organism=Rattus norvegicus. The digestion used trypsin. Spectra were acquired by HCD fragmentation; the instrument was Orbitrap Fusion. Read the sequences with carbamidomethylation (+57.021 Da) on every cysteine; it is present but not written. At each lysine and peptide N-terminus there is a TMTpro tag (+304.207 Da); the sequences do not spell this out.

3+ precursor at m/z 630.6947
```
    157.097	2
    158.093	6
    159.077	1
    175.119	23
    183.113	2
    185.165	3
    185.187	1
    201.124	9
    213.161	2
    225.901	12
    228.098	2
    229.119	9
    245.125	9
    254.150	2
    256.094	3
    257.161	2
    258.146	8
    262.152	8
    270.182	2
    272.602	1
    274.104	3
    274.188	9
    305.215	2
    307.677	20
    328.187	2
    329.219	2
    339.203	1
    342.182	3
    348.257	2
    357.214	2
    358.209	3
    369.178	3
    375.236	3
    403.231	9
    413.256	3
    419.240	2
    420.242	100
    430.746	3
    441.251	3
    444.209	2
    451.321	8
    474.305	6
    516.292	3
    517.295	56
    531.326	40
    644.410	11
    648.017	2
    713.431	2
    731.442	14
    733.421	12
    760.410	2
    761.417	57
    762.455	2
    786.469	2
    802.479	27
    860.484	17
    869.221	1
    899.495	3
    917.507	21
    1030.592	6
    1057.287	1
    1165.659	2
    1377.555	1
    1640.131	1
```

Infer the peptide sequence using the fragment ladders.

The precursor at m/z 630.6947 with charge 3+ has a neutral mass of 1889.062 Da.

y series, read from the C-terminus, starting from water plus a proton (19.018):
y1 175.119: +156.101 = R
y2 262.152: +87.033 = S
y3 375.236: +113.084 = L/I
y4 474.305: +99.069 = V
y5 531.326: +57.021 = G
y6 644.410: +113.084 = L/I
y7 731.442: +87.032 = S
y8 802.479: +71.037 = A
y9 917.507: +115.028 = D
y10 1030.592: +113.085 = L/I
Subtracting the last y ion from MH+: 859.48 = a stretch of undetermined residues

Series: b; read from: N-terminus; start: a proton (1.007):
b1 420.242: +419.235 = D with the terminal +304.21
b2 517.295: +97.053 = P
b4 761.417: +244.122 = possibly F + P, or L/I + M
b5 860.484: +99.067 = V

These singly charged ions give only part of the sequence: DP[gap 244.122]VLDASLGVLSR. Each L may be isoleucine.

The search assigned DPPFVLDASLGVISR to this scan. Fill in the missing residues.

Gap 244.122 -> PF (244.121)
Total: 1889.058 Da calculated, 1889.062 Da from the precursor.

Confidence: almost certain, 99%
Peak assignments:
- 157.097: GV internal
- 158.093: y1-NH3
- 159.077: AS internal
- 175.119: y1
- 183.113: SL-H2O internal
- 185.165: VL-CO internal
- 201.124: SL internal
- 213.161: VL internal
- 229.119: LD internal
- 245.125: y2-NH3
- 256.094: DAS-H2O internal
- 257.161: y5-H2O(2+)
- 258.146: SLG internal
- 262.152: y2
- 270.182: LGV internal
- 274.104: DAS internal
- 305.215: tag ion
- 328.187: VLD internal
- 342.182: PPF internal
- 357.214: SLGV internal
- 358.209: y3-NH3
- 375.236: y3
- 420.242: b1
- 441.251: PPFV internal
- 474.305: y4
- 517.295: b2
- 531.326: y5
- 644.410: y6
- 713.431: y7-H2O
- 731.442: y7
- 733.421: a4
- 761.417: b4
- 802.479: y8
- 860.484: b5
- 899.495: y9-H2O
- 917.507: y9
- 1030.592: y10